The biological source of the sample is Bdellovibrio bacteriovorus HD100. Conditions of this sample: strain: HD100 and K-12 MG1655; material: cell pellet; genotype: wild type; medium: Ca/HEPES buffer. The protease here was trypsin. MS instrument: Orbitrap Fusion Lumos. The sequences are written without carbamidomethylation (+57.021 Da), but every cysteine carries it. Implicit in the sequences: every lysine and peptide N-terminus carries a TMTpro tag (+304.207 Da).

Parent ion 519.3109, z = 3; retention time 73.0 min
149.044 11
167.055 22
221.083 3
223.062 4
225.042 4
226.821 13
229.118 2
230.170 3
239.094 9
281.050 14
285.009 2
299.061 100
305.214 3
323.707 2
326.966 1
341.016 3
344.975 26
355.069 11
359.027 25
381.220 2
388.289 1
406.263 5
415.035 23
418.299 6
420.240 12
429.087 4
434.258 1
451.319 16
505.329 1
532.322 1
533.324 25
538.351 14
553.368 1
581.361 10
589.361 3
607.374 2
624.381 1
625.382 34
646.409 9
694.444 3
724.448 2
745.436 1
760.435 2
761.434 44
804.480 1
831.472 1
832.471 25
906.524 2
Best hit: DLLDAVSSK, probability 99%
Mods: only the fixed ones
Theoretical neutral mass: 1554.9114 Da
Mass error: -0.4 ppm
Explained intensity: 37%
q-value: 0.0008
Source protein: Putative protease (Bd0449, Q6MQL6)
Observed mass: 1554.911 Da
Stretches of unproven order: none
Interpreted peaks:
y1	451.319
y2	538.351
y3	625.382
y4	724.448
b1	420.240
b2	533.324
b3	646.409
b4	761.434
b5	832.471
y3-H2O	607.374
a2	505.329
a5	804.480
whole tag	305.214